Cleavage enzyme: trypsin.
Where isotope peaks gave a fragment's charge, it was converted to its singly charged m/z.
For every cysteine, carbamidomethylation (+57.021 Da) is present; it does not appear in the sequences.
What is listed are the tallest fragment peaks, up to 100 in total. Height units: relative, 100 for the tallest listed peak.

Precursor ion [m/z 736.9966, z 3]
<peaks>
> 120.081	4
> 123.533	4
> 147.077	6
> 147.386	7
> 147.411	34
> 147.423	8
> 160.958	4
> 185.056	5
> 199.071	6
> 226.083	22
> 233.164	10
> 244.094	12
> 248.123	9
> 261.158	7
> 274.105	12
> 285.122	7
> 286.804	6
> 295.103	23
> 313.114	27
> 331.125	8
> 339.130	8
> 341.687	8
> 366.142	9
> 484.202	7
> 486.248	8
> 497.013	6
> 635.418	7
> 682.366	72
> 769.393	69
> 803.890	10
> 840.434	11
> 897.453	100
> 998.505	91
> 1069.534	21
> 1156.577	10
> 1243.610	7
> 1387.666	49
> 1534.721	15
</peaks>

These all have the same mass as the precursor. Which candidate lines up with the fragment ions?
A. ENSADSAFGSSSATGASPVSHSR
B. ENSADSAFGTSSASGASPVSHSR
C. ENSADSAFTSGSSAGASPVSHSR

ENSADSAFGSSSATGASPVSHSR, candidate A. Number of matched b and y ions: 14 for A, 10 for B and 10 for C.

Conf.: 99%
Peaks accounted for:
- 897.45: y9
- 998.51: y10
- 682.37: y6
- 769.39: y7
- 1387.67: y15
- 313.11: b3-H2O
- 226.08: b2-H2O
- 1069.53: y11
- 1534.72: y16
- 274.11: internal SAD
- 244.09: b2
- 840.43: y8
- 1156.58: y12
- 341.69: y6++
- 331.13: b3
- 486.25: y4
- 1243.61: y13
- 120.08: F immonium